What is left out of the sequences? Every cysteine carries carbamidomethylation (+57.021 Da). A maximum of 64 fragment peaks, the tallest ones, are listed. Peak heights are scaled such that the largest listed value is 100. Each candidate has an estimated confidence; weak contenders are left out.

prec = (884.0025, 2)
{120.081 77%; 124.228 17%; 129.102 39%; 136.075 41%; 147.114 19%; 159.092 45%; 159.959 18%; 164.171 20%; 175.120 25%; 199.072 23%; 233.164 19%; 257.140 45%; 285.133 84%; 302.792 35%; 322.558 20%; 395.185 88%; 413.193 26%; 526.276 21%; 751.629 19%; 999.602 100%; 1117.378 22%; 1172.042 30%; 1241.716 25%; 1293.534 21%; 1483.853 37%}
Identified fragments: 175.120: y1+ +R | 999.602: y9+ | 1241.716: y11+ +LE | 285.133: b2+ +HF | 413.193: b3+ +Q | 526.276: b4+ +L | 395.185: b3-H2O+ | 257.140: a2+ | 120.081: Imm-F
First choice: HFQLLEPLFPLVASR, probability 0.90
Modifications: none
Elemental formula: C85H131N21O20
Matched intensity: 54%
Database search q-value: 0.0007
Protein match: Poly(A) polymerase I (pcnB, B4EUD5)
Position in protein: 241-255
Taxon: Proteus mirabilis
Order not shown by the fragments: H1-F2, L5-E6, P7-S14

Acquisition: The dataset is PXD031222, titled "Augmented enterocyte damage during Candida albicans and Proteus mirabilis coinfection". Species listed for the study: Candida albicans and Proteus mirabilis HI4320. Sample details: strain: HI4320; medium: KBM cell culture medium; treatment: none (unconditioned medium); time: 5 h. Protein digestion was performed with trypsin. Analysis was carried out on Q Exactive HF.